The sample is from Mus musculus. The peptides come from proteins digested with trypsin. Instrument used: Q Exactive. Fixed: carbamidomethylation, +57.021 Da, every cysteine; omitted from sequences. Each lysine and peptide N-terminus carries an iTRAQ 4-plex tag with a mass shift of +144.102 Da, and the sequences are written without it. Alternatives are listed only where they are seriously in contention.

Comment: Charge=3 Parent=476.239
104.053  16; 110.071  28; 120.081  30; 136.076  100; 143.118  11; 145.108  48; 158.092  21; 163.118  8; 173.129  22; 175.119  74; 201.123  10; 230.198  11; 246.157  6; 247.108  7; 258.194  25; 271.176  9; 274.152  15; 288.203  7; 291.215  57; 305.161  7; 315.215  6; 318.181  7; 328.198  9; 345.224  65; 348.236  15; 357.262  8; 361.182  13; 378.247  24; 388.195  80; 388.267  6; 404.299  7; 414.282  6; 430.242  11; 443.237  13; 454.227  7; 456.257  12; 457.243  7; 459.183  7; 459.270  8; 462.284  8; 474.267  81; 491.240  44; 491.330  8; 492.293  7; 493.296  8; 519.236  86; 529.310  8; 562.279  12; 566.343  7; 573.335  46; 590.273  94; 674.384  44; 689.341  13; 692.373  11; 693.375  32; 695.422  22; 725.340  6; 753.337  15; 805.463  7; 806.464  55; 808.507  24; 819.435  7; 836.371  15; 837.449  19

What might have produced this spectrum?
1) ENMAYTVEGIR | good

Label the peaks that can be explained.
* 175.119 = y1
* 288.203 = y2
* 345.224 = y3
* 474.267 = y4
* 573.335 = y5
* 674.384 = y6
* 837.449 = y7
* 274.152 = b1
* 388.195 = b2
* 519.236 = b3
* 590.273 = b4
* 753.337 = b5
* 158.092 = y1-17
* 271.176 = y2-17
* 328.198 = y3-17
* 456.257 = y4-18
* 457.243 = y4-17
* 819.435 = y7-18
* 836.371 = b6-18
* 246.157 = a1
* 491.240 = a3
* 562.279 = a4
* 725.340 = a5
* 173.129 = int TV-28
* 201.123 = int TV
* 104.053 = imm(M)
* 136.076 = imm(Y)
* 145.108 = cleaved tag

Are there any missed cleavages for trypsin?
Missed cleavages: none.